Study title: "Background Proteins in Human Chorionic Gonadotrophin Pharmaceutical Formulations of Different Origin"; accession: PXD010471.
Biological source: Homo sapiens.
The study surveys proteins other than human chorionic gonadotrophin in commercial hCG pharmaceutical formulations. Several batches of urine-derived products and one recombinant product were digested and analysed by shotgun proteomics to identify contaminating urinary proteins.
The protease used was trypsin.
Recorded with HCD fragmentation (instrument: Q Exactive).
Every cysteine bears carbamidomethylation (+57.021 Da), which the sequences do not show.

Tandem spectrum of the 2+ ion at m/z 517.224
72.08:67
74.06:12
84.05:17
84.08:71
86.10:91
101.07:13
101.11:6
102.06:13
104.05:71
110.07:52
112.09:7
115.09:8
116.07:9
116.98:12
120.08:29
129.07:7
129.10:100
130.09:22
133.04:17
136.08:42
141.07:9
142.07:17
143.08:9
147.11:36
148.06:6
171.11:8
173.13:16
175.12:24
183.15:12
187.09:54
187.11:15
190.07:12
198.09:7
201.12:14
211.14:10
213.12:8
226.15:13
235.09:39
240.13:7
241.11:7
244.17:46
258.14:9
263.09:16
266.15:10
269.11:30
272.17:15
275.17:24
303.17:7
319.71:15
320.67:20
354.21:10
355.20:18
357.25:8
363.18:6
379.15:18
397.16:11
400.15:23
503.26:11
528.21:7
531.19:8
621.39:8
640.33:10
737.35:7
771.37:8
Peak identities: {"84.05": "imm(Q-NH3)", "84.08": "imm(K-NH3)", "101.07": "imm(Q)", "101.11": "imm(K)", "104.05": "imm(M)", "110.07": "imm(H)", "129.10": "y1-H2O", "130.09": "y1-NH3", "147.11": "y1", "226.15": "y2-H2O", "235.09": "a2", "244.17": "y2", "263.09": "b2", "320.67": "y5++", "354.21": "y3-H2O", "355.20": "y3-NH3", "397.16": "HMQ internal", "400.15": "MMH internal", "503.26": "y4", "528.21": "MHMQ internal", "531.19": "b4", "640.33": "y5", "771.37": "y6"}
Best hit: MMMHMQPK
ID confidence: high
Chemical formula: C42H72N12O10S4; Calculated mass: 1032.4377 Da; Matched intensity: 47%; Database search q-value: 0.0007; Source protein: Prosaposin (PSAP, P07602); Location: 255-262; Taxon: Homo sapiens; Observed mass: 1032.433 Da; Peptide ends: one end was not made by the enzyme; Order taken from the database: M5-Q6